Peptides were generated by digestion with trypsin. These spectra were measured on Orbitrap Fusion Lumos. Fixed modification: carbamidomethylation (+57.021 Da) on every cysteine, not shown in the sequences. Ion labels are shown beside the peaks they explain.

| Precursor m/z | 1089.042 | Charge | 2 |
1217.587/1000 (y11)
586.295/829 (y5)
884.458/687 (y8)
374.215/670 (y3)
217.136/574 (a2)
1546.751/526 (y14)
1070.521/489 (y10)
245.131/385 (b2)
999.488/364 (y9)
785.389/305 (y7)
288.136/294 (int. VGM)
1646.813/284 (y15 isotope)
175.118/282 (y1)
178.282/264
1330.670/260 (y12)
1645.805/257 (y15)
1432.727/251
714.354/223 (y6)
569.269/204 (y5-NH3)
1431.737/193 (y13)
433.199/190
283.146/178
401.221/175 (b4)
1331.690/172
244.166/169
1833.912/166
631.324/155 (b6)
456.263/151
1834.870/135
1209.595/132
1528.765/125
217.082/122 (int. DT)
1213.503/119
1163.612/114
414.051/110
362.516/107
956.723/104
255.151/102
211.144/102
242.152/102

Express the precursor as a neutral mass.
From (m/z − 1.00728) × 2 we get 2176.069 Da.

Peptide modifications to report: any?
Nope.

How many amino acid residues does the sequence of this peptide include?
20 residues.

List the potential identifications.
* MLVGMVDTIFADVAQPDQAR	very high

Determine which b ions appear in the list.
b2, b4 and b6.

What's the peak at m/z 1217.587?
Peak at m/z 1217.587, assigned y11: the last 11 residues (FADVAQPDQAR), charge 1+.